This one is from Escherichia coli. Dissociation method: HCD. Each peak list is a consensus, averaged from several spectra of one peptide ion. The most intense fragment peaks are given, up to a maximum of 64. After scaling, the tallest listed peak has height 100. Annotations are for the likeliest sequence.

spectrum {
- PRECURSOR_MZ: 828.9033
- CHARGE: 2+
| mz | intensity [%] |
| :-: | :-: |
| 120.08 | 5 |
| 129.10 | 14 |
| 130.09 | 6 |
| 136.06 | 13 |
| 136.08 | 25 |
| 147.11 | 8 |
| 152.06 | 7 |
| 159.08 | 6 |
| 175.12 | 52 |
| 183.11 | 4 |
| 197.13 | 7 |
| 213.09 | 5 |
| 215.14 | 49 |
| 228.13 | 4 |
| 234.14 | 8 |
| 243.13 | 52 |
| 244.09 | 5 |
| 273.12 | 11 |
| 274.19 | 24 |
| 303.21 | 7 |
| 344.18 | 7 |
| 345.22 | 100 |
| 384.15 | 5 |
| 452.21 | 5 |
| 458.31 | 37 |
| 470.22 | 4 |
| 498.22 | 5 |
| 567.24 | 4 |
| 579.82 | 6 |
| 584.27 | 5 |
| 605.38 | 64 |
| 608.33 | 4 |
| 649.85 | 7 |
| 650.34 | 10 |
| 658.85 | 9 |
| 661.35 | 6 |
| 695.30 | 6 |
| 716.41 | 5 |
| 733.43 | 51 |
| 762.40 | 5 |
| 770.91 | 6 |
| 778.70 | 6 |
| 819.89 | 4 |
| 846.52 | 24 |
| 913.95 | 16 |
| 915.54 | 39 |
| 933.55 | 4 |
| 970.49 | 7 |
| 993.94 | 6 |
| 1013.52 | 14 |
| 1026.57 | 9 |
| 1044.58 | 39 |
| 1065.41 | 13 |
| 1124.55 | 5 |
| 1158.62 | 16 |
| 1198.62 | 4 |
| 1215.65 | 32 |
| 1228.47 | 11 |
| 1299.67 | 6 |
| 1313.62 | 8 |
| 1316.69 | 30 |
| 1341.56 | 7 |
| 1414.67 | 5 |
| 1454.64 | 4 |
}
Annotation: 175.12 y1 | 274.19 y2 | 345.22 y3 | 458.31 y4 | 605.38 y5 | 733.43 y6 | 846.52 y7 | 1013.52 y8 | 1313.62 y11 | 1414.67 y12 | 243.13 b2 | 344.18 b3 | 716.41 y6-NH3 | 915.54 y8-H3PO4 | 1044.58 y9-H3PO4 | 1124.55 y9-H2O | 1158.62 y10-H3PO4 | 579.82 y10-H3PO4(2+) | 1215.65 y11-H3PO4 | 608.33 y11-H3PO4(2+) | 1316.69 y12-H3PO4 | 658.85 y12-H3PO4(2+) | 498.22 b5-NH3 | 215.14 a2 | 819.89 precursor-H2O(2+) | 159.08 internal TG | 244.09 internal NE | 273.12 internal TGN | 120.08 immonium F
Call: LETGNES(ph)LQFIAVR
Estimated probability: 99%
Modifications: phosphorylation on S7; Chemical formula: C69H114N19O26P; Theoretical neutral mass: 1655.7920 Da; Explained intensity: 73%; From protein: NH(3)-dependent NAD(+) synthetase (nadE, P18843); Residues: 69-82; Protein's organism: Escherichia coli; Residues the ladder does not order: L1-E2, G4-E6